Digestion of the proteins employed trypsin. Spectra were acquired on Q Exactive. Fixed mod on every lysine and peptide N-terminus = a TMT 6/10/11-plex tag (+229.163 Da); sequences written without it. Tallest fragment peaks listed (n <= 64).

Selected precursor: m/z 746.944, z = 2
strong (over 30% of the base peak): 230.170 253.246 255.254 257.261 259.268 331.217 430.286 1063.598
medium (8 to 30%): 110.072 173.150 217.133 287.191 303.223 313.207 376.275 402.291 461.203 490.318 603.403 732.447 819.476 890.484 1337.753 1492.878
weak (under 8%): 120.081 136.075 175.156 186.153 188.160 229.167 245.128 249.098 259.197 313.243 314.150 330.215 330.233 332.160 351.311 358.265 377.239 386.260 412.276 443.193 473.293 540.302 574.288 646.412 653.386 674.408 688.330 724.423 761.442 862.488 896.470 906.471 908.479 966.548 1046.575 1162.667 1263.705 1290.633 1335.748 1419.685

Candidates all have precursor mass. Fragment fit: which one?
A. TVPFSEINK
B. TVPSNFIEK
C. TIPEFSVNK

Chosen: A (TVPFSEINK).

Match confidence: 0.99
Annotation: tag ion at 230.17, b1 at 331.22, y7 at 1063.60, b2 at 430.29, y2 at 490.32, a2 at 402.29, a1 at 303.22, y1 at 376.28, p at 1492.88, y3 at 603.40, y5 at 819.48, internal PFSE at 461.20, y4 at 732.45, b6 at 890.48, b2-H2O at 412.28, y6 at 966.55, b5 at 761.44, internal PFS at 332.16, y1-H2O at 358.27, y2-NH3 at 473.29, F immonium at 120.08, b4 at 674.41, y8 at 1162.67, y7-NH3 at 1046.58, a4 at 646.41, internal PFSEI at 574.29, a6 at 862.49, internal PFSEIN at 688.33, internal PFS-H2O at 314.15